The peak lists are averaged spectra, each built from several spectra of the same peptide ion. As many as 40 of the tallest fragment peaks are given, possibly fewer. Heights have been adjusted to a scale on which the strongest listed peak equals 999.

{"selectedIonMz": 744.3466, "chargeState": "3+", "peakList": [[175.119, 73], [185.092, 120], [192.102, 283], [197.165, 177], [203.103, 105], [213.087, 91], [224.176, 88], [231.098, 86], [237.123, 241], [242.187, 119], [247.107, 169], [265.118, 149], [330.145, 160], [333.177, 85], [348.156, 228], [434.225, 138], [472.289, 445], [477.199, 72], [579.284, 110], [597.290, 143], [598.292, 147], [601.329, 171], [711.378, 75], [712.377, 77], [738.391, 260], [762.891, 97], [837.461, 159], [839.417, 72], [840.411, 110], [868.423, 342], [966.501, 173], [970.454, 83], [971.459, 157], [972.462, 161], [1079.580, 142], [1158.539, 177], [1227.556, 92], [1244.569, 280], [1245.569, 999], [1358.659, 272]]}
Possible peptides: {"YTTEPDGSN[+0.9840]WLEVHEPLSR": "99%"}
Elemental formula: C98H143N25O35
Intensity explained: 32%
Source protein: Probable L,D-transpeptidase ErfK/SrfK (erfK, P39176)
Species: Escherichia coli
Order taken from the database: Y1-T2, T3-W10, P16-S18
Peak annotations:
175.119 → y1
472.289 → y4
601.329 → y5
738.391 → y6
837.461 → y7
966.501 → y8
1079.580 → y9
265.118 → b2
247.107 → b2-H2O
348.156 → b3-H2O
477.199 → b4-H2O
237.123 → a2

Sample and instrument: The sample was taken from Escherichia coli. Ion dissociation was performed by HCD.